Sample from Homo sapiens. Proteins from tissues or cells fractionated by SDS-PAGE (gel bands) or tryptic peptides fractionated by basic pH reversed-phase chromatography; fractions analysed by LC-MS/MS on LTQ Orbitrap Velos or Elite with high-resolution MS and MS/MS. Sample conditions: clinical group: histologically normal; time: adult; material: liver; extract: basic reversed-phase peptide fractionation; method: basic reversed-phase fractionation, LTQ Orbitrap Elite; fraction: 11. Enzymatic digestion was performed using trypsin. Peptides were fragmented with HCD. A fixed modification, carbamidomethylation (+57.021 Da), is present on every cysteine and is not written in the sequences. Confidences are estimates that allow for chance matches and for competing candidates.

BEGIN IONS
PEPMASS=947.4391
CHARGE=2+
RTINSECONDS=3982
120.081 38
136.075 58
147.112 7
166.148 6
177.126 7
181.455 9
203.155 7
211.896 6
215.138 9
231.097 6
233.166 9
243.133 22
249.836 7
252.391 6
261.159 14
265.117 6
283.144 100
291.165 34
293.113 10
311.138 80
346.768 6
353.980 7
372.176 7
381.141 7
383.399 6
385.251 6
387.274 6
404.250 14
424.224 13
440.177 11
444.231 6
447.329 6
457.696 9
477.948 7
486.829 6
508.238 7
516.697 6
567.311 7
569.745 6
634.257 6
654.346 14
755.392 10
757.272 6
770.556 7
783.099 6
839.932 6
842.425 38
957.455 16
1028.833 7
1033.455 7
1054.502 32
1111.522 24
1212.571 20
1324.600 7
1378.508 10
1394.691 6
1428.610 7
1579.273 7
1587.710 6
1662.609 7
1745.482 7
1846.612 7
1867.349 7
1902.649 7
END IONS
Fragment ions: 147.112 -> y1; 291.165 -> y3; 404.250 -> y4; 567.311 -> y5; 654.346 -> y6; 755.392 -> y7; 842.425 -> y8; 957.455 -> y9; 1054.502 -> y10; 1111.522 -> y11; 1212.571 -> y12; 311.138 -> b2; 424.224 -> b3; 283.144 -> a2; 215.138 -> internal LE-28; 231.097 -> internal ET; 233.166 -> internal FL-28; 243.133 -> internal LE; 261.159 -> internal FL; 372.176 -> internal LEE; 120.081 -> immonium F; 136.075 -> immonium Y
Best candidate: YFLEETGPN[Deamidated]STSYLGSK [high]
Modified residues: deamidation on N9
Error: -2.3 ppm
Source protein: Malonyl-CoA decarboxylase, mitochondrial (MLYCD, O95822)
Position in protein: 456-472